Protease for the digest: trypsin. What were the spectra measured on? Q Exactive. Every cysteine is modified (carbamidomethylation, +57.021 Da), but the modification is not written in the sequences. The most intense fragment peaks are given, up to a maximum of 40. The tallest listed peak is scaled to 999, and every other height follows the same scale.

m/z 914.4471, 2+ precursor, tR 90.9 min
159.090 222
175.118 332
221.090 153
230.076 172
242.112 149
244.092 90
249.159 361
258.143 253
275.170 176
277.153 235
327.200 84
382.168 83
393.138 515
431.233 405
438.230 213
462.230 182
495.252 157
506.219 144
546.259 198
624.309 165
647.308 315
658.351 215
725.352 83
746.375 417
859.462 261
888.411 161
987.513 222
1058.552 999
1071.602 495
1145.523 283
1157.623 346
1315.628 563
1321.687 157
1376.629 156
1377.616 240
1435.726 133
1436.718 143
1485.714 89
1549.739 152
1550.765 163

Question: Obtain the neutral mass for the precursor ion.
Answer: Result 1826.880 Da; calc: (m/z − 1.00728) × 2.

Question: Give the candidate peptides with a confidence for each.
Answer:
1. TGPSGLGIEQYTWYQK - 99%

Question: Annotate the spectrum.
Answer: y(2)+ = 275.170 | y(3)+ = 438.230 | y(4)+ = 624.309 | y(5)+ = 725.352 | y(6)+ = 888.411 | y(8)+ = 1145.523 | y(10)+ = 1315.628 | y(12)+ = 1485.714 | y(2)-NH3+ = 258.143 | b(5)-H2O+ = 382.168 | b(6)-H2O+ = 495.252 | internal GPS = 242.112 | W immonium = 159.090

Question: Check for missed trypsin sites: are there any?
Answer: No site was missed.

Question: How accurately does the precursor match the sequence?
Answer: theoretical_mz=914.4492; error=-2.3 ppm.